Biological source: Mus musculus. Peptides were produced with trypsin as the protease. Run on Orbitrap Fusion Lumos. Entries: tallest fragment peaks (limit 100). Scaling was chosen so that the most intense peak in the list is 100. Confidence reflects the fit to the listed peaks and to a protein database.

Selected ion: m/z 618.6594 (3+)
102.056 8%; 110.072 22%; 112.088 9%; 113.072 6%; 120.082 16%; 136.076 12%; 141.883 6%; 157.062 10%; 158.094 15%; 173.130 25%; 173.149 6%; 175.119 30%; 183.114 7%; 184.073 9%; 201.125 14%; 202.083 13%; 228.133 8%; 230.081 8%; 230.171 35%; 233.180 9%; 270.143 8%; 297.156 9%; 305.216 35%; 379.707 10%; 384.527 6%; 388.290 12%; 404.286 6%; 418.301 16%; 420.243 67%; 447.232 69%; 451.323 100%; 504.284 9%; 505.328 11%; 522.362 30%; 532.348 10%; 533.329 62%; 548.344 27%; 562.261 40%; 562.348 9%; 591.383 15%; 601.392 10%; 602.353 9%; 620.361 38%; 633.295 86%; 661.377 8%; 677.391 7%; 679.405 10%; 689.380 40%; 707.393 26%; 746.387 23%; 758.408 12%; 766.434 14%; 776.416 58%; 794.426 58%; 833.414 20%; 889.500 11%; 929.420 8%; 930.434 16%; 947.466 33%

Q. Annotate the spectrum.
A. 175.119 -> y1 | 447.232 -> y4 | 562.261 -> y5 | 633.295 -> y6 | 746.387 -> y7 | 833.414 -> y8 | 947.466 -> y9 | 420.243 -> b1 | 533.329 -> b2 | 620.361 -> b3 | 707.393 -> b4 | 794.426 -> b5 | 158.094 -> y1-NH3 | 930.434 -> y9-NH3 | 602.353 -> b3-H2O | 689.380 -> b4-H2O | 776.416 -> b5-H2O | 889.500 -> b6-H2O | 505.328 -> a2 | 766.434 -> a5 | 173.130 -> int IS-CO | 183.114 -> int IS-H2O | 184.073 -> int NS-H2O | 201.125 -> int IS | 202.083 -> int NS | 228.133 -> int LN | 112.088 -> immonium R-NH3 | 305.216 -> cleaved tag

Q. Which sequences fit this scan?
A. [+304.2071]-DISSSLNSLADSNAR [0.99]

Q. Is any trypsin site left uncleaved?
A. Missed cleavages: none.